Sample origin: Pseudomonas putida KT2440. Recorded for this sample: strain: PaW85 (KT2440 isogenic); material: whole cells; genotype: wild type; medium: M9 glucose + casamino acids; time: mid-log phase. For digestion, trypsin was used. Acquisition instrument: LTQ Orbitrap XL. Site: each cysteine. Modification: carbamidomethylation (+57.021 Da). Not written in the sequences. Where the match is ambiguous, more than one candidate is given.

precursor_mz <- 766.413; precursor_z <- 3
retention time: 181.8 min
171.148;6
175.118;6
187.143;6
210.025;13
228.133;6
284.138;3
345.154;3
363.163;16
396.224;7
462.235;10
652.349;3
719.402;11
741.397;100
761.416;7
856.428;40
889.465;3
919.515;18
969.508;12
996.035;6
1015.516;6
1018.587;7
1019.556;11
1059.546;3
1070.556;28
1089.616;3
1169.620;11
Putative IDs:
1) FSQVPVAQSALVTLDPNNGAIR - 0.90
Share of listed intensity explained: 71% | From protein: Penicillin-binding protein 1A (mrcA, Q88CU6) | Location: 416-437 | Taxon: Pseudomonas putida | Measured neutral mass: 2296.217 Da | Order not shown by the fragments: F1-Q3, P5-A10, P16-I21
Peaks accounted for: 175.118: y1, 741.397: y7, 856.428: y8, 969.508: y9, 1070.556: y10, 1169.620: y11, 363.163: b3, 462.235: b4, 1015.516: b10, 345.154: b3-18, 228.133: internal-QV, 396.224: internal-PVAQ